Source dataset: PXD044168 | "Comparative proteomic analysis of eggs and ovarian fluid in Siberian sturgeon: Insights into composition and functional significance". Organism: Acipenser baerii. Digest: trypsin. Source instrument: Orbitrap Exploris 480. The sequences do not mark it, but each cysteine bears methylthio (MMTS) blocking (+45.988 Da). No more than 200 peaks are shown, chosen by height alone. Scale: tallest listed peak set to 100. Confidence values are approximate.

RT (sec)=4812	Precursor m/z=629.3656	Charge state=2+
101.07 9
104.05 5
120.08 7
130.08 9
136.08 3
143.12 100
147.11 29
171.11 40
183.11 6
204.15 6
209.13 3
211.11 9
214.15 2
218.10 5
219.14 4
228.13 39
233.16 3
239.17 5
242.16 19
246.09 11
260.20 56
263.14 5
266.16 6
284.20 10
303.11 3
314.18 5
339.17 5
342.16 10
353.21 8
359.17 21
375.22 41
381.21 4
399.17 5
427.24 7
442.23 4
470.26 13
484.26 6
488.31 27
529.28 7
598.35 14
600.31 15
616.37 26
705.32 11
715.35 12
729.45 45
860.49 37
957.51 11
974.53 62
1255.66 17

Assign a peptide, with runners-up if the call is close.
GILNMLQIN[+0.9840]IK (confident)

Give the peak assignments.
147.11,y1 +K
260.20,y2 +I
375.22,y3 +N[+0.9840]
488.31,y4 +I
616.37,y5 +Q
729.45,y6 +L
860.49,y7 +M
974.53,y8 +N
171.11,b2 +GI
284.20,b3 +L
529.28,b5 +NM
130.08,y1-NH3
957.51,y8-NH3
381.21,b4-NH3
143.12,a2
218.10,internal NM-CO
228.13,internal LN
246.09,internal NM
359.17,internal LNM
470.26,internal LQIN[+0.9840]
101.07,imm(Q)
104.05,imm(M)

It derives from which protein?
Guanylate cyclase (EOD39_8564, A0A662YZ26, Acipenser ruthenus), residues 1416 to 1426 (not unique: other genes encoding it, 1).

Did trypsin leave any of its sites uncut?
Zero missed sites.

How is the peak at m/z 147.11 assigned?
m/z 147.11 is y1: the last residue (K), charge 1+.